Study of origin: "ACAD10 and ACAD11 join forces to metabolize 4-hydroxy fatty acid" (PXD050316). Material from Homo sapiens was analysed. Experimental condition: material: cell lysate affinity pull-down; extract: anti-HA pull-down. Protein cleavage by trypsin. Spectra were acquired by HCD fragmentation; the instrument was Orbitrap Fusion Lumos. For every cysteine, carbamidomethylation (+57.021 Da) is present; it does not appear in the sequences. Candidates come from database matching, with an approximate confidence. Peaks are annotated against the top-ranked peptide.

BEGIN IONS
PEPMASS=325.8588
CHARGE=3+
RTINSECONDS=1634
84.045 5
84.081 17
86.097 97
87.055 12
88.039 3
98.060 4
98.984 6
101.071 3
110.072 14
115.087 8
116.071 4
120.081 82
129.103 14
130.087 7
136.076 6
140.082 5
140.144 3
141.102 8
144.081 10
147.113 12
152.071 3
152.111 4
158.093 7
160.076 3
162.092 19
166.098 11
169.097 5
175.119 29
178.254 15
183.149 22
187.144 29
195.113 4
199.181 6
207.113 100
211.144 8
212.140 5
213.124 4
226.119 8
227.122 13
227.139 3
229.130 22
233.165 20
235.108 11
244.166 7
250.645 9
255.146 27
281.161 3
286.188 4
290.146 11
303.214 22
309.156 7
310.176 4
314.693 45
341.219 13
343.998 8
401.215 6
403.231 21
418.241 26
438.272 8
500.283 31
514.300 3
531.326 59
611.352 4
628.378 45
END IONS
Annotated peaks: y1 147.11; y2 303.21; y2²⁺ 152.11; y3 418.24; y4 531.33; y5 628.38; y5²⁺ 314.69; b2 235.11; y1-H2O 129.10; y1-NH3 130.09; y2-NH3 286.19; y3-NH3 401.22; y4-NH3 514.30; y5-NH3 611.35; a2 207.11; int. LP-CO 183.15; int. LP 211.14; imm K-NH3 84.08; imm L/I 86.10; imm D 88.04; imm F 120.08
Shortlist:
  SFLPLDRK, probability 0.99
Modifications: none | Chemical formula: C45H74N12O12 | Precursor error: -0.4 ppm | Explained intensity: 57% | Bonds covered: 6 of 7